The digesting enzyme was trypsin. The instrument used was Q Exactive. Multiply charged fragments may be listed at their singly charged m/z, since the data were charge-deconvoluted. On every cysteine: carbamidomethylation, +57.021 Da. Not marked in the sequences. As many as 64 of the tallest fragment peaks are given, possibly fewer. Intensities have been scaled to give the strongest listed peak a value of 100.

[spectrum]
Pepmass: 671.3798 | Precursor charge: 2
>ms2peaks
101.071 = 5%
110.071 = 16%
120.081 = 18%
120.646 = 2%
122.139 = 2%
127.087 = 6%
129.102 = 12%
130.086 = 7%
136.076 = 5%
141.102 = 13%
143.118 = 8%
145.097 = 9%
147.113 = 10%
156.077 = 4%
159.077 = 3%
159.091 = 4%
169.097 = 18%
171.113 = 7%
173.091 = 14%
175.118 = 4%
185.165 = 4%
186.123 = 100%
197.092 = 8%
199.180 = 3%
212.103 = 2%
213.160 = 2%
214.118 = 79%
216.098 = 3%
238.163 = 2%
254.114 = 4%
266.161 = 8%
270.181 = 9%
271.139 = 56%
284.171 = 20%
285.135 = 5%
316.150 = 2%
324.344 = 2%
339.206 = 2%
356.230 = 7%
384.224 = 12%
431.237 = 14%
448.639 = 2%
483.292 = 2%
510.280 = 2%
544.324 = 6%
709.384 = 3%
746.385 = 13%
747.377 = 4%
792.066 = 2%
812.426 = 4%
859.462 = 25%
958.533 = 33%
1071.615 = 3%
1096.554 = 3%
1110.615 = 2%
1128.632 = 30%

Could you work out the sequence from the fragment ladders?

Charge 2+ and m/z 671.3798 put the neutral mass of the precursor at 1340.745 Da.

Start at 19.018 (water plus a proton) and follow the y series from the C-terminus:
y1 147.113: +128.095 = K
y2 284.171: +137.058 = H
y3 431.237: +147.066 = F
y4 544.324: +113.087 = L/I
y6 746.385: +202.061 = possibly A + M, or D + S
y7 859.462: +113.077 = L/I
y8 958.533: +99.071 = V
y9 1071.615: +113.082 = L/I
y10 1128.632: +57.017 = G
Subtract the last y ion from the whole peptide (MH+): 213.12 = possibly G + R, or N + V

b ions read from the N-terminal end; the starting point is a proton (1.007):
b2 214.118: +213.111 = possibly G + R, or N + V
b3 271.139: +57.021 = G
b4 384.224: +113.085 = L/I
b5 483.292: +99.068 = V

Sequence with mass gaps: [213.111 Da]GLVL[202.061 Da]LFHK. I and L are not distinguished.

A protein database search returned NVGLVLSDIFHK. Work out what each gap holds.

213.111 = NV (calculated 213.111)
202.061 = SD (calculated 202.059)
Calculated mass 1340.745 Da; observed 1340.745 Da.

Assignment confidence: very high
Marked peaks: y(1) (147.113); y(2) (284.171); y(3) (431.237); y(4) (544.324); y(6) (746.385); y(7) (859.462); y(8) (958.533); y(9) (1071.615); y(10) (1128.632); b(2) (214.118); b(3) (271.139); b(4) (384.224); b(5) (483.292); y(1)-H2O (129.102); y(1)-NH3 (130.086); y(2)-H2O (266.161); y(10)-H2O (1110.615); b(2)-NH3 (197.092); b(3)-NH3 (254.114); a(2) (186.123); a(4) (356.230); int GL-CO (143.118); int GL (171.113); int LV-CO (185.165); int LV (213.160); int VGL (270.181); int FH (285.135); int LSD (316.150); imm(H) (110.071); imm(F) (120.081)